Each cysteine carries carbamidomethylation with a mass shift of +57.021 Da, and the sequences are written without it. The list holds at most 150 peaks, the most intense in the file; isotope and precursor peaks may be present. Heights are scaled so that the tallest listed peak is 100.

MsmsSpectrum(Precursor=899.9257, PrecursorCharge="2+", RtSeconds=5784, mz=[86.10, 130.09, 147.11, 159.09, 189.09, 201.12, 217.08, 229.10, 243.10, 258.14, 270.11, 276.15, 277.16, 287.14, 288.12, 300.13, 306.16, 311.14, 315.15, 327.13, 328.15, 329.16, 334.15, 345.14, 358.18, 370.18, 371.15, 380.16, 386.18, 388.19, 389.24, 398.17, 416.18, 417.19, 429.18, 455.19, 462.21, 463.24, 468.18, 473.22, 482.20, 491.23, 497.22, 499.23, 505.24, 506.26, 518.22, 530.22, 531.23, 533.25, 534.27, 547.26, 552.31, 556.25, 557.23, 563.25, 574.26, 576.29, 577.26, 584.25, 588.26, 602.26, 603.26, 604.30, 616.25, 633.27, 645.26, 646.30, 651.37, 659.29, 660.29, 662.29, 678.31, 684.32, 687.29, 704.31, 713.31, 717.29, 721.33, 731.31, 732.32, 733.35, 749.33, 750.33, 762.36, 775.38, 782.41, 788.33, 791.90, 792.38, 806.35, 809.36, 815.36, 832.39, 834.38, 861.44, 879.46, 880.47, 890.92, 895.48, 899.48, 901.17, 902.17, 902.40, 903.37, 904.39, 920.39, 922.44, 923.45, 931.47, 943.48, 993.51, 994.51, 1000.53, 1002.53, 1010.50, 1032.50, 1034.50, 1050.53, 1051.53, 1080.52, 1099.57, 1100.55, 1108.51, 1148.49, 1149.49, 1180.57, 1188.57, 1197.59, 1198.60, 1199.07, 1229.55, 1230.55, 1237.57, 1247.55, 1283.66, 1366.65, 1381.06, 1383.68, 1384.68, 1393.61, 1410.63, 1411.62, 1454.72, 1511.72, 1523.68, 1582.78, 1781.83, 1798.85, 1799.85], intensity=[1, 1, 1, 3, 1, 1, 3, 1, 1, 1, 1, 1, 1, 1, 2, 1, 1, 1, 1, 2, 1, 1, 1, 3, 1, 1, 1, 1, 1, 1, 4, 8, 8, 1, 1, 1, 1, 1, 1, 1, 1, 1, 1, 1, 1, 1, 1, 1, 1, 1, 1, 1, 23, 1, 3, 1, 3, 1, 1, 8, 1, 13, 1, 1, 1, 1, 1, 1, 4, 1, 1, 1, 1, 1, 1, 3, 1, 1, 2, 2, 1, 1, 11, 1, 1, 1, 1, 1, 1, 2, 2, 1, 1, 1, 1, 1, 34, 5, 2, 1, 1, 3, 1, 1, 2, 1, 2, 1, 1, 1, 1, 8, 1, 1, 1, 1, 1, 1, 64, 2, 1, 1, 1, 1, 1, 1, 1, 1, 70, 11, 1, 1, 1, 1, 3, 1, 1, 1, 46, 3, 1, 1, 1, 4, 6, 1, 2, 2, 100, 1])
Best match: SEAGAWFGNPMVYLEK
Estimated confidence: high, 99%
PTMs: none; Precursor mass error: -1.5 ppm; Bonds covered: 14 of 15; Neutral mass: 1797.837 Da; Order not fixed by the main ion series: S1-E2
Peak annotations: 86.10 L/I immonium; 130.09 y1-NH3; 147.11 y1; 159.09 W immonium; 189.09 a2; 217.08 b2; 270.11 b3-H2O; 276.15 y2; 288.12 b3; 306.16 int WF-CO; 315.15 int GAW; 327.13 b4-H2O; 334.15 int WF; 345.14 b4; 386.18 int AGAW; 389.24 y3; 398.17 b5-H2O; 416.18 b5; 462.21 int GAWF; 491.23 int PMVY; 552.31 y4; 574.26 a6; 584.25 b6-H2O; 602.26 b6; 603.26 b6 13C; 651.37 y5; 721.33 a7; 731.31 b7-H2O; 732.32 b7-H2O 13C; 749.33 b7; 750.33 b7 13C; 782.41 y6; 788.33 b8-H2O; 791.90 y14++; 806.35 b8; 861.44 y7-H2O; 879.46 y7; 880.47 y7 13C; 890.92 precursor-H2O++; 902.40 b9-H2O; 903.37 b9-NH3; 920.39 b9; 993.51 y8; 994.51 y8 13C; 1032.50 y9-H2O; 1050.53 y9; 1051.53 y9 13C; 1148.49 b11; 1149.49 b11 13C; 1180.57 y10-NH3; 1197.59 y10; 1198.60 y10 13C; 1229.55 b12-H2O; 1230.55 b12-NH3; 1247.55 b12; 1366.65 y11-NH3; 1383.68 y11; 1384.68 y11 13C; 1393.61 b13-NH3; 1410.63 b13; 1411.62 b13 13C; 1454.72 y12; 1511.72 y13; 1523.68 b14; 1582.78 y14; 1798.85 precursor; 1799.85 precursor 13C

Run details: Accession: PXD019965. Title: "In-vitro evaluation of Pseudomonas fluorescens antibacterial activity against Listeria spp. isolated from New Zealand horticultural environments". Organism(s): Pseudomonas fluorescens. The sample: material: cells; medium: BHI broth; time: 24 h growth; extract: whole-cell lysate, tryptic digest. Cleavage enzyme: trypsin. Spectra were acquired on TripleTOF 6600.